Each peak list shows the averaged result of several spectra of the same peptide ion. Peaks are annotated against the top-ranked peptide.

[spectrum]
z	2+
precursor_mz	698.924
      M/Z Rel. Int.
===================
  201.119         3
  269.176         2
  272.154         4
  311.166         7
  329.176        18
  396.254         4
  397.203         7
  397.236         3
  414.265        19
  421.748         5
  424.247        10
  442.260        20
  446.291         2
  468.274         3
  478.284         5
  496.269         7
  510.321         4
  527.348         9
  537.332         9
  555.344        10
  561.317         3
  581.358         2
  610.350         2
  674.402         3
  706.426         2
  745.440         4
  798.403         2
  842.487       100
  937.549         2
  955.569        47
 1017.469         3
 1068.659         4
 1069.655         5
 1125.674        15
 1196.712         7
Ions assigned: 446.291 = y(4), 561.317 = y(5), 674.402 = y(6), 745.440 = y(7), 842.487 = y(8), 421.748 = y(8)++, 955.569 = y(9), 478.284 = y(9)++, 1068.659 = y(10), 1125.674 = y(11), 1196.712 = y(12), 201.119 = b(2), 272.154 = b(3), 329.176 = b(4), 442.260 = b(5), 555.344 = b(6), 937.549 = y(9)-H2O, 311.166 = b(4)-H2O, 424.247 = b(5)-H2O, 537.332 = b(6)-H2O, 414.265 = a(5), 527.348 = a(6), 397.203 = internal PAID, 496.269 = internal PAIDV, 1069.655 = y(10) M+1
Rank 1: SLAGILPAIDVISK (prob. 99%)
Modified residues: none
Molecular formula: C64H113N15O19
Calculated monoisotopic mass: 1395.8337 Da

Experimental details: Biological source: Zea mays. Acquired with CID fragmentation.